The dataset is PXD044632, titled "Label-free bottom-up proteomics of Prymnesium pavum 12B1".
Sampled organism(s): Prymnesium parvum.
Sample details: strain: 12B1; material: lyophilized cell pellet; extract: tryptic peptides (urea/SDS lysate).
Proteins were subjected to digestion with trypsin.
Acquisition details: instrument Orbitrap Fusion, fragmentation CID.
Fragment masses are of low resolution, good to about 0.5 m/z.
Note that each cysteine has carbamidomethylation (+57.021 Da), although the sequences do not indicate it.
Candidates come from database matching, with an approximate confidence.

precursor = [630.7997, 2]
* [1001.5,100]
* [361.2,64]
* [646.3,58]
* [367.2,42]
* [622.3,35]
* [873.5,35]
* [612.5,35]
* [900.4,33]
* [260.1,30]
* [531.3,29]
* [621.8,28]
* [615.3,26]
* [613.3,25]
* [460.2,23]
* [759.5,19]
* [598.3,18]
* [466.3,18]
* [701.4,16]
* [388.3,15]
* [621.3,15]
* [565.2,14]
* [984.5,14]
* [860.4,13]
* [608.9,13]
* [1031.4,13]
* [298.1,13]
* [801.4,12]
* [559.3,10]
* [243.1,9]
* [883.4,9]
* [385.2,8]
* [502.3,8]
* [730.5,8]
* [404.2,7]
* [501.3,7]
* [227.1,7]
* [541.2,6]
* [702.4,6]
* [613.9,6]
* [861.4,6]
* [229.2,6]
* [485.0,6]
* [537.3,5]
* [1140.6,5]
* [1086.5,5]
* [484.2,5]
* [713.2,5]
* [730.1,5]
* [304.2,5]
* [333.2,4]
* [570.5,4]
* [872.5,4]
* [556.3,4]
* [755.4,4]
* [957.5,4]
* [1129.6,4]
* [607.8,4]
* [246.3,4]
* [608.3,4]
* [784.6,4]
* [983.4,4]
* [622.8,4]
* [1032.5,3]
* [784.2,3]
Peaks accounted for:
y2 +ER: 304.2
y3 +G: 361.2
y4 +V: 460.2
y5 +A: 531.3
y6 +D: 646.3
y7 +L: 759.5
y8 +N: 873.5
y9 +Q: 1001.5
y9++: 501.3
y10 +Q: 1129.6
y10++: 565.2
b2 +MQ: 260.1
b3 +Q: 388.3
b4 +N: 502.3
b5 +L: 615.3
b6 +D: 730.5
b7 +A: 801.4
b8 +V: 900.4
b9 +G: 957.5
b10 +E: 1086.5
y9-H2O: 983.4
y9-NH3: 984.5
b2-NH3: 243.1
b4-H2O: 484.2
b5-NH3: 598.3
b6-NH3: 713.2
b8-NH3: 883.4
a8: 872.5
parent-H2O++: 622.3
Rank 1: MQQNLDAVGER - 99%
Modified residues: none | Theoretical neutral mass: 1259.5928 Da | Matched intensity: 63% | Bond coverage: 10 of 10 | Stretches of unproven order: none